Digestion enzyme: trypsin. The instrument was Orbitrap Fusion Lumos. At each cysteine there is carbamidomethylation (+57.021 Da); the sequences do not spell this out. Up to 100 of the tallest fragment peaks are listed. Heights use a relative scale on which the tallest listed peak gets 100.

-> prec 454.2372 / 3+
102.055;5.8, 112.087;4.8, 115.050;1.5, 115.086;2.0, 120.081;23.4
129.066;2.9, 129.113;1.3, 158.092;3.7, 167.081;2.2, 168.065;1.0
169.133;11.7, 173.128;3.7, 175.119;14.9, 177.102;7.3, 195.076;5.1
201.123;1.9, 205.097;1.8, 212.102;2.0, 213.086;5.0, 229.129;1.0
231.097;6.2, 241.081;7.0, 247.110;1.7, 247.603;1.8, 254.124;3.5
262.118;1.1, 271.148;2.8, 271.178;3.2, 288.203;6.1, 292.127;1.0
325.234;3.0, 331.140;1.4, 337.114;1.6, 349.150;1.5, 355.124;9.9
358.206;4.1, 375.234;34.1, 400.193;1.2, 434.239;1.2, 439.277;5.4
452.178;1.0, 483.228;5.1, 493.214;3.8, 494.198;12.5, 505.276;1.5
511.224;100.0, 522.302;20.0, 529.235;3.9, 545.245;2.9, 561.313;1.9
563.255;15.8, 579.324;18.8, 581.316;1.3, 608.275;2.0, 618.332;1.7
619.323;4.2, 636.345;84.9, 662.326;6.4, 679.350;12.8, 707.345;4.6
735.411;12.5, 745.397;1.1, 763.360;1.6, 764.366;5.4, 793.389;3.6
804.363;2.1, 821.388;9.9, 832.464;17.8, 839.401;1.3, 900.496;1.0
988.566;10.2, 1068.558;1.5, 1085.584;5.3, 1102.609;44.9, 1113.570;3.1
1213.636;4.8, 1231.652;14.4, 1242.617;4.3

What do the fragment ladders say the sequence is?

The neutral mass calculated from the precursor m/z 454.2372 and charge 3+ is 1359.690 Da.

We read the y series from the C-terminus, starting from water plus a proton (19.018):
y1 175.119: +156.101 = R
y2 288.203: +113.084 = L/I
y3 375.234: +87.031 = S
y4 522.302: +147.068 = F
y5 579.324: +57.022 = G
y6 636.345: +57.021 = G
y7 735.411: +99.066 = V
y8 832.464: +97.053 = P
y9 988.566: +156.102 = R
y10 1102.609: +114.043 = N
y11 1231.652: +129.043 = E
Step from the final y ion to the whole peptide (MH+): 129.05 = E

b series, read from the N-terminus, beginning at a proton (1.007):
b? 529.235: +528.228 = a gap of unknown composition
b? 839.401: +310.166 = a gap of unknown composition

EENRPVGGFSLR, calculated mass 1359.690 Da, is the peptide that was matched. Caveat: nothing in these steps tells L from I.

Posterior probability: 0.99
Peak annotations: 511.224: b4-H2O; 636.345: y6; 1102.609: y10; 375.234: y3; 120.081: F immonium; 522.302: y4; 579.324: y5; 832.464: y8; 175.119: y1; 1231.652: y11; 735.411: y7; 988.566: y9; 821.388: b8-H2O; 355.124: b3-H2O; 177.102: internal-GF-CO; 241.081: b2-H2O; 231.097: a2; 288.203: y2; 102.055: a1; 764.366: b7-H2O; 1085.584: y10-NH3; 112.087: R-NH3 immonium; 1213.636: y11-H2O; 707.345: b6-H2O; 619.323: y6-NH3; 358.206: y3-NH3; 529.235: b4; 158.092: y1-NH3; 173.128: internal-SL-CO; 271.178: y2-NH3; 608.275: b5-H2O; 201.123: internal-SL; 561.313: y5-H2O; 205.097: internal-GF; 618.332: y6-H2O; 505.276: y4-NH3; 349.150: internal-GGFS; 115.050: internal-GG; 839.401: b8; 129.113: R immonium; 400.193: internal-ENR; 262.118: internal-GGF; 292.127: internal-GFS